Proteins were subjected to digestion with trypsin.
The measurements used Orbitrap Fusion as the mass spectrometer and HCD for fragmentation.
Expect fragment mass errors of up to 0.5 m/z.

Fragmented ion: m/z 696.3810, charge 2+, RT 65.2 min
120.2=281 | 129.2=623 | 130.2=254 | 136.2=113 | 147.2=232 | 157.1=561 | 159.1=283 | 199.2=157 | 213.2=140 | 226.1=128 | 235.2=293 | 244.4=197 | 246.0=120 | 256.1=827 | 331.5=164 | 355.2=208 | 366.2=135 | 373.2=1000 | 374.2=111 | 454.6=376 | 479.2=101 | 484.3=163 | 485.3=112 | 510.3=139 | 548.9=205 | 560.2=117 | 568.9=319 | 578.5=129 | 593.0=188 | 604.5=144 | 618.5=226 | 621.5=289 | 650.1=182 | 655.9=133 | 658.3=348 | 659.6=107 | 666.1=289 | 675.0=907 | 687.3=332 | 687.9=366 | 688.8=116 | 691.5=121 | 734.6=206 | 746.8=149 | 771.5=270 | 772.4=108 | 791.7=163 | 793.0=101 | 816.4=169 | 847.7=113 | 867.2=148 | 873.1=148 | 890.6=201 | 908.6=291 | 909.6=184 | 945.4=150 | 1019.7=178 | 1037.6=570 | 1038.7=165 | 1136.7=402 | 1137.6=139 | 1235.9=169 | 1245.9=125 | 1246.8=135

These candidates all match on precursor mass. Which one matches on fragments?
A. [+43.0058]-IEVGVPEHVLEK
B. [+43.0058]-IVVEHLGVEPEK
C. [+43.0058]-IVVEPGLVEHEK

Option B, [+43.0058]-IVVEHLGVEPEK.

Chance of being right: 85%
Peaks accounted for: 373.2 is y3 | 256.1 is b2 | 129.2 is a1 | 1037.6 is y9 | 157.1 is b1 | 1136.7 is y10 | 454.6 is y8^2 | 658.3 is y6 | 687.3 is parent-H2O^2 | 568.9 is y10^2 | 908.6 is y8 | 621.5 is b5 | 771.5 is y7 | 147.2 is y1 | 618.5 is y11^2 | 355.2 is b3 | 734.6 is b6 | 890.6 is b8 | 909.6 is y8 iso1 | 1019.7 is b9 | 1235.9 is y11 | 1038.7 is y9 iso1 | 484.3 is b4 | 791.7 is b7 | 1137.6 is y10 iso1 | 1245.9 is b11 | 374.2 is y3 iso1 | 772.4 is y7 iso1